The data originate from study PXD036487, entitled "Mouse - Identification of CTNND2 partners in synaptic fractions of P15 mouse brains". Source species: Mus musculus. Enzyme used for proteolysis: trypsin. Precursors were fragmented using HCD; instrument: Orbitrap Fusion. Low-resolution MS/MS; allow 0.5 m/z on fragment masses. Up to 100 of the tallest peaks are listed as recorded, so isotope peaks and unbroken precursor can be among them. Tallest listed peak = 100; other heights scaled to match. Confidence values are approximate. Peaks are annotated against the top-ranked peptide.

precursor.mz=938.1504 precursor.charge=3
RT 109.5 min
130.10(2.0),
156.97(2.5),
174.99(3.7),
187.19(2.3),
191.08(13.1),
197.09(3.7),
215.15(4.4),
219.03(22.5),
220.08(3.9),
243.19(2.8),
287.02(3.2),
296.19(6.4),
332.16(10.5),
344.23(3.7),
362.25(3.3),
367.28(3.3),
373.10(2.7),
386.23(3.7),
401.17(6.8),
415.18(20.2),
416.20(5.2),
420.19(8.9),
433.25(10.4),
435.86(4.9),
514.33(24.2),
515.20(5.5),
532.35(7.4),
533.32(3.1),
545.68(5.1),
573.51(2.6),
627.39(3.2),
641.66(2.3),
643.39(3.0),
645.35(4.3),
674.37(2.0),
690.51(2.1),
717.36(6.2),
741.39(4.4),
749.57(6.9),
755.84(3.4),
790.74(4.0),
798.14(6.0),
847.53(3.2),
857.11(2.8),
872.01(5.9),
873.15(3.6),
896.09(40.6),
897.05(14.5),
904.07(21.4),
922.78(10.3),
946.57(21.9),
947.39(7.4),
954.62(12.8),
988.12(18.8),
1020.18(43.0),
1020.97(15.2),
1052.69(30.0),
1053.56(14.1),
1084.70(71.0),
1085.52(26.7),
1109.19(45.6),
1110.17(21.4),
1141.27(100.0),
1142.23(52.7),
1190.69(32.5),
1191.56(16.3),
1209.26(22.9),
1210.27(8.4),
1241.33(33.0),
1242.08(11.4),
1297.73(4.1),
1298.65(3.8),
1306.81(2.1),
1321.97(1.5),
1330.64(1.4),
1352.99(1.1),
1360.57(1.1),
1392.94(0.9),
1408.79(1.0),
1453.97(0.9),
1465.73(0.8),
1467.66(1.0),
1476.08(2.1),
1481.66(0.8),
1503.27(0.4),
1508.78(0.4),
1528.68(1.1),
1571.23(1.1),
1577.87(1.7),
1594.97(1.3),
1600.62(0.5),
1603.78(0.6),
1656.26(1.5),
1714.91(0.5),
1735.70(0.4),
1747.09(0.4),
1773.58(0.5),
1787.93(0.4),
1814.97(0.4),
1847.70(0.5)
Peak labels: 1141.27 -> y20++; 1084.70 -> y19++; 1020.18 -> y18++; 896.09 -> y16++; 1241.33 -> y22++; 1190.69 -> y21++; 1052.69 -> b19-H2O++; 514.33 -> b5-H2O; 219.03 -> b2; 946.57 -> y17++; 415.18 -> b4-H2O; 191.08 -> a2; 332.16 -> b3; 433.25 -> b4; 922.78 -> b17++; 420.19 -> y4; 532.35 -> b5; 798.14 -> y14++; 515.20 -> b5-H2O M+1; 416.20 -> b4-H2O M+1; 741.39 -> y13++; 215.15 -> y2-NH3; 645.35 -> b6; 1297.73 -> y23++; 174.99 -> y1; 847.53 -> y15++; 627.39 -> b6-H2O; 533.32 -> b5 M+1; 1481.66 -> y13
Rank 1: AFITVLEM(ox)TPVLGTEIINYRDGMGR
Match confidence: 98%
Chemical formula: C124H202N32O38S2 | Monoisotopic mass: 2811.4299 Da | Error: -0.2 ppm | Share of listed intensity explained: 55% | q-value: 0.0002 | Source protein: Gephyrin (Gphn, Q8BUV3) | Taxon: Mus musculus